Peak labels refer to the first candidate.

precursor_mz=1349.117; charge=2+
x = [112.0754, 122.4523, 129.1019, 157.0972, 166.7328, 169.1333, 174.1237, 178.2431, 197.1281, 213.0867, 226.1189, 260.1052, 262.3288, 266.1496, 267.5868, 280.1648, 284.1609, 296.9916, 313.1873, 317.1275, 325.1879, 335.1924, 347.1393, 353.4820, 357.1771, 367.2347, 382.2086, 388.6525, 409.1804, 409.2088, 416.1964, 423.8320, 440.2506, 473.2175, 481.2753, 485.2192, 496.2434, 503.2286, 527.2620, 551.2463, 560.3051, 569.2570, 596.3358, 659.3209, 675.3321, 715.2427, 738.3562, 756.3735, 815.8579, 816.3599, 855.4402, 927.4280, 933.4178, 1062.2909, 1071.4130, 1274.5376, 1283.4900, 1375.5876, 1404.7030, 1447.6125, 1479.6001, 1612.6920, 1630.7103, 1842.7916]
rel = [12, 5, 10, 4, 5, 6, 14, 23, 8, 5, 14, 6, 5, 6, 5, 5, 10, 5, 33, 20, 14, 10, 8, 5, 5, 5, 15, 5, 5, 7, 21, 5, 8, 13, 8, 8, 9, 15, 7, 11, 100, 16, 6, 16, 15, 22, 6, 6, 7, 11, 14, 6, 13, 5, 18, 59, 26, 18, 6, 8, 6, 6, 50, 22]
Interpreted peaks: a2 at 129.1019, b2 at 157.0972, int(PV-CO) at 169.1333, int(PV) at 197.1281, int(PD) at 213.0867, int(PQ) at 226.1189, int(C[+57.0215]V) at 260.1052, int(VSP-H2O) at 266.1496, int(VSP) at 284.1609, b3 at 313.1873, int(K[+27.9949]C[+57.0215]) at 317.1275, y3 at 335.1924, int(C[+57.0215]VS) at 347.1393, int(PSAT) at 357.1771, int(PVPD) at 409.2088, int(VK[+27.9949]C[+57.0215]) at 416.1964, b4 at 473.2175, int(K[+27.9949]C[+57.0215]VS) at 503.2286, y5 at 560.3051, int(PDPSAT) at 569.2570, b6 at 659.3209, y6 at 675.3321, int(PEDEED) at 715.2427, b7-H2O at 738.3562, b7 at 756.3735, y15++ at 815.8579, y15++ iso1 at 816.3599, b8 at 855.4402, y8 at 933.4178, y11 at 1274.5376, y12 at 1375.5876, y15-H2O at 1612.6920, y15 at 1630.7103, y17 at 1842.7916
ID: GVK[+27.9949]C[+57.0215]VSPVPDPSATPEDEEDPQSTK
Conf.: 0.85
Competing matches: -
Modifications: formylation on K3 and carbamidomethylation on C4
Formula: C112H177N29O46S
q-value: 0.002
Neutral mass: 2696.219 Da

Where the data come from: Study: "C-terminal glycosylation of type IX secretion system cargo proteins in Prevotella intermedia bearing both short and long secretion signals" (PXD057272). Organism(s): Prevotella intermedia ATCC 25611 = DSM 20706. Sample details: strain: ATCC 25611; medium: brain-heart infusion and tryptic soy broth with hemin, vitamin K and cysteine; time: 24 h growth. Proteins were subjected to digestion with trypsin. Note that the instrument was Orbitrap Fusion Lumos.